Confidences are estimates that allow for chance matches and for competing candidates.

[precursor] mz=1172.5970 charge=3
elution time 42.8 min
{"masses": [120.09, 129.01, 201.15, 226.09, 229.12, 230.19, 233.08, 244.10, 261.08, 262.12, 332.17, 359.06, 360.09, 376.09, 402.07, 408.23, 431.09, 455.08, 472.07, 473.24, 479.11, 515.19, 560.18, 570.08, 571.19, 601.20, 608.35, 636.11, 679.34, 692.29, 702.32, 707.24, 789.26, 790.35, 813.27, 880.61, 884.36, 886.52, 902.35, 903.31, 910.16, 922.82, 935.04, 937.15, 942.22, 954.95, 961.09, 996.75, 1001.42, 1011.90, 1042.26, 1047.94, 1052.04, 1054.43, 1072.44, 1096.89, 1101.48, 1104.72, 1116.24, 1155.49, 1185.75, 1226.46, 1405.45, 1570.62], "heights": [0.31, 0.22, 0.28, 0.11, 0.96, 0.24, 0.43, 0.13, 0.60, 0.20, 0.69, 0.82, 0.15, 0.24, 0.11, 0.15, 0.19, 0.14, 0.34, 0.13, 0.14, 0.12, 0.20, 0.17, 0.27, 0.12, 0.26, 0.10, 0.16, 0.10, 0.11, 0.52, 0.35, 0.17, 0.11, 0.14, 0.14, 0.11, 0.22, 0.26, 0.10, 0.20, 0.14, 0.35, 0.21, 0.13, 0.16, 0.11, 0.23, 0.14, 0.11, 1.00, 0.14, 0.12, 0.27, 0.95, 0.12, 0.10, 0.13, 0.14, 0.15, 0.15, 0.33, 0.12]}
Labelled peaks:
y3 359.06
y4 472.07
y5 601.20
y6 702.32
y7 789.26
y8 902.35
y9 1001.42
y10 1072.44
y17²⁺ 935.04
y25³⁺ 937.15
y26³⁺ 961.09
y29³⁺ 1096.89
b2 229.12
b3 376.09
b5 636.11
b6 707.24
b12 1405.45
b18²⁺ 1052.04
y1-H2O 129.01
y2-H2O 244.10
y8-H2O 884.36
y10-H2O 1054.43
b4-H2O or y4-NH3 455.08
Imm-F 120.09
y3 13C 360.09
y4 13C 473.24
y7 13C 790.35
Matches:
  VEFPYAPQNDDELELKVDDIIAVISTELPDK - almost certain, 99%
Mods: none
Calculated mass: 3514.7607 Da
Precursor error: +2.4 ppm
Explained intensity: 50%
Backbone bonds with an ion: 15 of 30
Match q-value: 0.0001
Protein: CIN85 and CD2AP related, isoform J (cindr, A0A0B4KI34)
Position in protein: 260-290
Neutral mass: 3514.769 Da
Residues the ladder does not order: V1-E2, P4-Y5, P7-E12, L13-E14, L15-D18, D19-I21, P29-K31

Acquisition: The study covers Drosophila melanogaster and Homo sapiens. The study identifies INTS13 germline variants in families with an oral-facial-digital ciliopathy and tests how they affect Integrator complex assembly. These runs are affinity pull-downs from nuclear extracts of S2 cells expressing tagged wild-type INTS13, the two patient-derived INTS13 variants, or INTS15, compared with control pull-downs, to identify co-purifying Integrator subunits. Experimental condition: strain: S2. Peptides were generated by digestion with trypsin. Instrument for these spectra: Orbitrap Fusion. Fragments were measured at unit resolution, so match them within 0.5 m/z.